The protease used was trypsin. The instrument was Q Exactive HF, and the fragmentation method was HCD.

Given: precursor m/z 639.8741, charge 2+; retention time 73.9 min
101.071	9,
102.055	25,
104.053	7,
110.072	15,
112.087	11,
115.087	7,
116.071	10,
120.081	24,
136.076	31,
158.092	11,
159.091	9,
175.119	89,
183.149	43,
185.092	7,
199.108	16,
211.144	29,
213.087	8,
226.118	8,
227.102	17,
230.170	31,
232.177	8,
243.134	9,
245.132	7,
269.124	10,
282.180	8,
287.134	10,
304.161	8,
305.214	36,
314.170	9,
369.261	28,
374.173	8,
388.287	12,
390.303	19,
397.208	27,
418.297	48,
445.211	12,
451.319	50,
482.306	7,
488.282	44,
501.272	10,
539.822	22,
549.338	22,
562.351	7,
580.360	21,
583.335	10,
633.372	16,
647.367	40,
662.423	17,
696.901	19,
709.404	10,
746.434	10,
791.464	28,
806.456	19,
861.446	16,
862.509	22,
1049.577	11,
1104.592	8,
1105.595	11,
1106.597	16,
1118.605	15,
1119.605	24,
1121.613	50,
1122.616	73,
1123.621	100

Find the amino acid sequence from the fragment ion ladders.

The precursor has m/z 639.8741 and charge 2+, which gives a neutral mass of 1277.734 Da.

Here is the y series, read from the C-terminus and starting from water plus a proton (19.018):
y1 175.119: +156.101 = R
y2 304.161: +129.042 = E
y4 488.282: +184.121 = a gap, perhaps A + L/I
y ion 861.446: +373.164 = a gap (residues unknown)
MH+ exceeds the last y ion by 417.29, corresponding to L/I with the terminal +304.21

b ions, from the N-terminus, starting at a proton (1.007):
b1 418.297: +417.290 = L/I with the terminal +304.21
b2 549.338: +131.041 = M
b3 662.423: +113.085 = L/I
b4 791.464: +129.041 = E
b5 862.509: +71.045 = A
(MH+ - H2O) less the final b ion: 398.22 = a gap (residues unknown)

The complement of y 304.161 lies 113.08 from b 862.509: L/I

The sequence assigned to this spectrum is (tmtpro)-IMLEAIER, and its computed mass is 1277.734 Da. Caveat: nothing in these steps tells L from I.

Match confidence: secure
Identified fragments:
- 175.12: y1
- 418.30: b1
- 488.28: y4
- 305.21: whole tag
- 791.46: b4
- 102.06: immonium E
- 549.34: b2
- 862.51: b5
- 390.30: a1
- 662.42: b3
- 861.45: y7
- 445.21: MLEA internal
- 158.09: y1-NH3
- 112.09: immonium R-NH3
- 287.13: y2-NH3
- 314.17: LEA internal
- 374.17: MLE internal
- 304.16: y2
- 104.05: immonium M